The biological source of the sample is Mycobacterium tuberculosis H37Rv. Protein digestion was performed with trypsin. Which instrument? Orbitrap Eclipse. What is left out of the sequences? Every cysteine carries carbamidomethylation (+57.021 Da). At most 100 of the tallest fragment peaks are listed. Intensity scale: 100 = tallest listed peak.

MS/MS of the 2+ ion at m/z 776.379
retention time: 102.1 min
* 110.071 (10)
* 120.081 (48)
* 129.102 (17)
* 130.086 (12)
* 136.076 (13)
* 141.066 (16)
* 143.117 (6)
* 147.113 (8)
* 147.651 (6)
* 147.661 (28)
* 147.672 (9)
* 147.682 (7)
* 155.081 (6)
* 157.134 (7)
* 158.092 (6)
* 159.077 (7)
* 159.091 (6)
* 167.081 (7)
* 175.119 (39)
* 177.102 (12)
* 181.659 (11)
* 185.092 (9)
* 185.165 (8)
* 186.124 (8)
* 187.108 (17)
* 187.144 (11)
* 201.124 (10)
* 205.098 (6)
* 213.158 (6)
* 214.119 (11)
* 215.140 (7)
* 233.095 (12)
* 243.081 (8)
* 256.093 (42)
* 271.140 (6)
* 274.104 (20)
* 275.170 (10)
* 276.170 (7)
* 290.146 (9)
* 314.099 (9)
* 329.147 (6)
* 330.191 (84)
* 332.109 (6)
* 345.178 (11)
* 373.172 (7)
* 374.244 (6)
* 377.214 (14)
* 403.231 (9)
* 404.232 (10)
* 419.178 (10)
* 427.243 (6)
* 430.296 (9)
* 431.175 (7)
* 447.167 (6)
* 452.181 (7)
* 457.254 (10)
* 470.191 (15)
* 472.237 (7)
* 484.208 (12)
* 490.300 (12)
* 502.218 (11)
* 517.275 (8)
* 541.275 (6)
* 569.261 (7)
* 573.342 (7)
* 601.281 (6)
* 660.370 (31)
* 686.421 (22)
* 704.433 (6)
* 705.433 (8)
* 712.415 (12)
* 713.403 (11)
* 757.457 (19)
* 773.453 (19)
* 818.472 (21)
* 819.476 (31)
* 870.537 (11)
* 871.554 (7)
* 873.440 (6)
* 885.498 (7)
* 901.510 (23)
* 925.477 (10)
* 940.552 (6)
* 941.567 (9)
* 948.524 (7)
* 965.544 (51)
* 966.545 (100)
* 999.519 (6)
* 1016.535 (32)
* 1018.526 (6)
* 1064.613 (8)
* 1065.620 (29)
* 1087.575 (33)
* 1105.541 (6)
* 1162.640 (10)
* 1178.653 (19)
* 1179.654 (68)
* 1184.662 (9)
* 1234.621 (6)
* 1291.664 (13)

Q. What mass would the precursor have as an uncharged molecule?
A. With 1.00728 as the proton mass, (m/z − 1.00728) × 2 = 1550.743 Da.

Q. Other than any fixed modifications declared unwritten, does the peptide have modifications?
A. The answer is no.

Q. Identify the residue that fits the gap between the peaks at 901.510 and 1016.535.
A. Peak-to-peak difference 115.025; matches aspartate (D), residue mass 115.027.

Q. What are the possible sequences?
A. EMGFADQLSAVIDR (confidence 0.99)

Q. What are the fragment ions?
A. F immonium = 120.08, y1-NH3 = 158.09, y1 = 175.12, a2 = 233.10, b2-H2O = 243.08, y2 = 290.15, y3 = 403.23, b4-H2O = 447.17, y5 = 573.34, y6 = 660.37, y7 = 773.45, y8 = 901.51, y9-NH3 = 999.52, y9 = 1016.54, y10 = 1087.58, y12 = 1291.66
Apparently also in the isolation window: DDTVAVIGCGGVGDAAIAGAALVGAK [z=3] - y1 = 147.11, y3 = 275.17, b3 = 332.11, b4 = 431.18, b5 = 502.22, b6 = 601.28, y8 = 686.42, y9 = 757.46, y10 = 870.54, y14 = 1184.66